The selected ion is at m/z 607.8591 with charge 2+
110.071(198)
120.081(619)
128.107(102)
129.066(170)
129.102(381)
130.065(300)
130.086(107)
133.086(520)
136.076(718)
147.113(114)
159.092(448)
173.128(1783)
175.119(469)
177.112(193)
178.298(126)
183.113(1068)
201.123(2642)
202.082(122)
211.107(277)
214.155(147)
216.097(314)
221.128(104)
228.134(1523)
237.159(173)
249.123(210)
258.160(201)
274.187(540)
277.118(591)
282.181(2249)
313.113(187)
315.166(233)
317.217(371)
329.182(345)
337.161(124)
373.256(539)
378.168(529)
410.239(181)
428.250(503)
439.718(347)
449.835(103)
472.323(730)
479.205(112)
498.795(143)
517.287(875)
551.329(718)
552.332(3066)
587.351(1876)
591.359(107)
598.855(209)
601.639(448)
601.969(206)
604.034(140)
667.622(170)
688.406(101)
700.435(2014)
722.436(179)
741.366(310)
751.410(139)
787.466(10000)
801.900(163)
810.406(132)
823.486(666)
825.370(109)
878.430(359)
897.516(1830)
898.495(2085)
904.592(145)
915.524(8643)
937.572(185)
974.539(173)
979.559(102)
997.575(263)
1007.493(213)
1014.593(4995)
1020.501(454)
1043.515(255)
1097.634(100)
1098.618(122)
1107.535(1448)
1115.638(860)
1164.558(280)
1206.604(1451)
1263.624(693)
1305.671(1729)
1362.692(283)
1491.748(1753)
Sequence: VTVQSLDVVRV
Reliability: 99%
Mods: none | Formula: C53H95N15O17 | Matched intensity: 65% | Cleavages seen: 10 of 10 | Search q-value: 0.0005 | Precursor neutral mass: 1213.704 Da | Residues whose order the peaks leave open: none
Peak assignments: 173.128 [a2]; 183.113 [b2-H2O]; 201.123 [b2]; 216.097 [int(QS)]; 228.134 [int(VQ)]; 274.187 [y2]; 282.181 [b3-H2O]; 315.166 [int(VQS)]; 329.182 [int(TVQ)]; 373.256 [y3]; 410.239 [b4-H2O]; 428.250 [b4]; 472.323 [y4]; 498.795 [y9-H2O++]; 587.351 [y5]; 598.855 [prec-H2O++]; 700.435 [y6]; 787.466 [y7]; 897.516 [y8-H2O]; 898.495 [y8-NH3]; 915.524 [y8]; 997.575 [y9-NH3]; 1014.593 [y9]; 1097.634 [b10]; 1098.618 [y10-NH3]; 1115.638 [y10]

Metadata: Proteolysis was carried out with trypsin. The instrument in this experiment was Orbitrap Fusion Lumos. Charge deconvolution was applied to those fragments whose charge was readable.